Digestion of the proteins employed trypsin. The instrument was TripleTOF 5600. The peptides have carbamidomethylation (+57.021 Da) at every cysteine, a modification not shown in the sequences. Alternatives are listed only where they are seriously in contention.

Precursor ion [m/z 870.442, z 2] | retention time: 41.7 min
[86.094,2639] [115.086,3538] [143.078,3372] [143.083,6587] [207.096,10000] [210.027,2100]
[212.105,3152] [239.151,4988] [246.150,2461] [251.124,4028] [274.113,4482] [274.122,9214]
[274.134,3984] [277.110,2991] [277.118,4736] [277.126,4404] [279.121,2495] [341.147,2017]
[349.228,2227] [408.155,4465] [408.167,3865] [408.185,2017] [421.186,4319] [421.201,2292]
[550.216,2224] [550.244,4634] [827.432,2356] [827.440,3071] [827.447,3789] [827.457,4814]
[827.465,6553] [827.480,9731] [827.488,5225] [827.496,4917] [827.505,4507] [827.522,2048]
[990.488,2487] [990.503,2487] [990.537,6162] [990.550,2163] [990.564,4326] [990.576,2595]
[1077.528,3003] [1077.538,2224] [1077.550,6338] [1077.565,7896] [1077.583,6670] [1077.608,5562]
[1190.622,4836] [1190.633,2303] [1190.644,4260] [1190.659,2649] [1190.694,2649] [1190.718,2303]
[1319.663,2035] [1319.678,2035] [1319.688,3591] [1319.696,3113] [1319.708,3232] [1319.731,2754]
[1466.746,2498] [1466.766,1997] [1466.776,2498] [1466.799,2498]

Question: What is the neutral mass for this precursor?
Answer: 1738.869 Da, the result of (m/z minus 1.00728) times 2.

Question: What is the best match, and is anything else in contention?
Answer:
1. (carb)-VMFELSYPNEKIAR | 85%
2. none of these | 15%

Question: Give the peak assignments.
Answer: 827.480 = y7 | 990.537 = y8 | 1077.565 = y9 | 1190.659 = y10 | 1319.696 = y11 | 1466.766 = y12 | 143.083 = b1 | 274.122 = b2 | 421.186 = b3 | 115.086 = a1 | 341.147 = int. PNE | 86.094 = imm. L/I

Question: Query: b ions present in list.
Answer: b1, b2 and b3.